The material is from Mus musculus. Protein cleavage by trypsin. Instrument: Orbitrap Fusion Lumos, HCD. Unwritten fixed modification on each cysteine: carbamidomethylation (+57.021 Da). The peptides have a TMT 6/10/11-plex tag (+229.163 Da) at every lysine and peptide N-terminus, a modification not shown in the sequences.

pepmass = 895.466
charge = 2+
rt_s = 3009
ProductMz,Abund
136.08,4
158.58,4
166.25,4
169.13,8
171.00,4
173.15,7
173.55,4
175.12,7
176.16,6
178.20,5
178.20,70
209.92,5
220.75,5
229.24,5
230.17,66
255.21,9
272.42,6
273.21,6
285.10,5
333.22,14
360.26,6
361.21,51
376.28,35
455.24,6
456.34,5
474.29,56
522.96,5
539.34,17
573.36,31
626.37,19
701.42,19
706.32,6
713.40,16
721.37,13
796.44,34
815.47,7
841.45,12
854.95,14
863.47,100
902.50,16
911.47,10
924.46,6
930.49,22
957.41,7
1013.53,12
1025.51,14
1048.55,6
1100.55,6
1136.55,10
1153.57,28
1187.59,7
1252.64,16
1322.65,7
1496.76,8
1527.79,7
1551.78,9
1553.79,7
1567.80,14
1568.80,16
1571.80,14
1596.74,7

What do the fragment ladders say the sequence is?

The precursor ion at m/z 895.466 carries charge 2+, so its neutral mass is 1788.917 Da.

y ladder, starting at 19.018 for water plus a proton, read from the C-terminus:
y1 376.28: +357.26 = K(+229.16)
y2 539.34: +163.06 = Y
y3 626.37: +87.03 = S
y4 713.40: +87.03 = S
From the last y ion to the intact peptide (MH+): 1076.52 = a gap, not read here

b ladder (N-terminus first), start = proton (1.007):
b1 361.21: +360.20 = M with the terminal +229.16
b2 474.29: +113.08 = L/I
b3 573.36: +99.07 = V
b4 701.42: +128.06 = Q
b5 815.47: +114.05 = N
b6 930.49: +115.02 = D

The complement of y 713.40 lies 147.04 from b 930.49: M(+15.99)

Sequence matched: MLVQNDM[Oxidation]SSYK (theoretical mass 1788.916 Da). The masses do not tell L from I, so that choice is not read from the ladders.

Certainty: 99%
Assigned peaks: 376.28: y1, 539.34: y2, 626.37: y3, 713.40: y4, 361.21: b1, 474.29: b2, 573.36: b3, 701.42: b4, 815.47: b5, 930.49: b6, 796.44: y5-CH4SO, 911.47: y6-CH4SO, 1025.51: y7-CH4SO, 1153.57: y8-CH4SO, 1252.64: y9-CH4SO, 1013.53: b7-CH4SO, 1187.59: b9-CH4SO, 333.22: a1, 902.50: a6, 863.47: precursor-CH4SO²⁺, 136.08: immonium Y, 230.17: tag ion